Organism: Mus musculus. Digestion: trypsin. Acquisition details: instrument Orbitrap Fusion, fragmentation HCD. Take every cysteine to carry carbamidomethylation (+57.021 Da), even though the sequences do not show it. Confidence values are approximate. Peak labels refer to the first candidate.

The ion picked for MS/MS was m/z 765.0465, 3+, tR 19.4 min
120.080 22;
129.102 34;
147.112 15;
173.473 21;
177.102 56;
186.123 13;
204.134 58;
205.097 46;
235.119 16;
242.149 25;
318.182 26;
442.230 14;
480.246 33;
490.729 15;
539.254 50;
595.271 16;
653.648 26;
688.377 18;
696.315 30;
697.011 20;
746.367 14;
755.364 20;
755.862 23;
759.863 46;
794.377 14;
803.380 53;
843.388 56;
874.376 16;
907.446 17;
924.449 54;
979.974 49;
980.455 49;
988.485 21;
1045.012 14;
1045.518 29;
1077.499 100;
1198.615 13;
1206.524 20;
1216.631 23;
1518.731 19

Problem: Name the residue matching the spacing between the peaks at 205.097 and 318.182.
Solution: The distance between the peaks is 113.085, which fits the residue mass of leucine or isoleucine (L/I), 113.084.

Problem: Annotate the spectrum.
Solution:
147.112 → y1+
204.134 → y2+
480.246 → y4+
595.271 → y5+
696.315 → y6+
843.388 → y7+
980.455 → y8+
490.729 → y8++
1077.499 → y9+
539.254 → y9++
1518.731 → y13+
759.863 → y13++
803.380 → y14++
924.449 → y15++
988.485 → y16++
1045.012 → y17++
697.011 → y17+++
205.097 → b2+
318.182 → b3+
688.377 → b5+
1216.631 → b10+
907.446 → b15++
129.102 → y1-H2O+
186.123 → y2-H2O+
794.377 → y14-H2O++
979.974 → y16-NH3++
1198.615 → b10-H2O+
177.102 → a2+
235.119 → PH internal
242.149 → LQ internal
442.230 → PSKE internal
120.080 → imm(F)
1045.518 → y17++ iso1

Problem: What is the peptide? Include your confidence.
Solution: {"GFLQK(+114.04)SPSKEPHFTDFEGK": "99%"}